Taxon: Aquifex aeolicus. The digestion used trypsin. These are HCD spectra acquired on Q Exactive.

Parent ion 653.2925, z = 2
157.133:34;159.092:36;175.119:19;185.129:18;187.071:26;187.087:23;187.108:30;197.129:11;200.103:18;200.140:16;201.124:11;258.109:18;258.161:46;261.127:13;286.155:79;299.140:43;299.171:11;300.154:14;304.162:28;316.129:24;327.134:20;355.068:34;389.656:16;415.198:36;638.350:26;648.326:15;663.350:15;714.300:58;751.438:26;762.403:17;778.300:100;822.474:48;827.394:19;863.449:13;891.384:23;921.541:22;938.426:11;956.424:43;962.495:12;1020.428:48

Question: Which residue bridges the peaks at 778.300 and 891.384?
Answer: The match is leucine or isoleucine (L/I): gap 113.084, residue mass 113.084.

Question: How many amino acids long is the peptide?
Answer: A total of 10 residues.

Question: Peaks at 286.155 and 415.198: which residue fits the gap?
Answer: They sit 129.043 apart, and that matches glutamate (E) (residue mass 129.043).

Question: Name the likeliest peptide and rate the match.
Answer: VWELPM(ox)DDER
Assignment confidence: high

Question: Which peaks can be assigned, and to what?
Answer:
* 159.092 = imm. W
* 175.119 = y1
* 258.161 = a2
* 286.155 = b2
* 304.162 = y2
* 389.656 = y6(2+)
* 415.198 = b3
* 714.300 = y6-64
* 778.300 = y6
* 827.394 = y7-64
* 891.384 = y7
* 938.426 = b8-64
* 1020.428 = y8
Probably co-isolated: GEAQVAIGISSFK, 2+, precursor 653.85. Ions: b2 187.071, b3 258.109, y6 638.350, y7 751.438, y8 822.474, y9 921.541